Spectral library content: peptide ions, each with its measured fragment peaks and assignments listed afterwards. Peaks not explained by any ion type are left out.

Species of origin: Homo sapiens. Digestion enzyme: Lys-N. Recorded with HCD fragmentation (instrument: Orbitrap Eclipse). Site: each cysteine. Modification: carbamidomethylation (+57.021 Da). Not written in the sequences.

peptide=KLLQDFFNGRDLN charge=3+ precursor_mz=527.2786
120.081 <9999>(immonium F) 133.060 <1256>(y1) 225.158 <116>(b2-NH3)
227.173 <110>(int LL) 235.107 <254>(int DF-CO) 242.150 <201>(int LQ)
242.184 <150>(b2) 244.092 <281>(int QD) 262.119 <164>(int FN)
263.102 <108>(int DF) 328.171 <126>(int NGR) 337.262 <166>(b3-H2O)
355.270 <367>(b3) 357.176 <291>(int LQD) 391.163 <185>(int QDF)
443.201 <228>(int NGRD) 466.305 <162>(b4-NH3) 483.329 <246>(b4)
504.241 <202>(int LQDF) 556.280 <338>(y5-H2O) 557.266 <670>(y5-NH3)
574.294 <1575>(y5) 580.346 <322>(b5-H2O) 581.331 <431>(b5-NH3)
598.356 <2788>(b5) 659.334 <171>(b11-NH3++) 667.839 <582>(b11++)
671.307 <1842>(y6-NH3) 688.336 <3784>(y6) 717.424 <496>(a6)
727.408 <143>(b6-H2O) 728.396 <505>(b6-NH3) 745.423 <1656>(b6)
818.379 <978>(y7-NH3) 835.402 <1074>(y7) 892.495 <175>(b7)
965.454 <221>(y8-NH3)
Confidence: 99%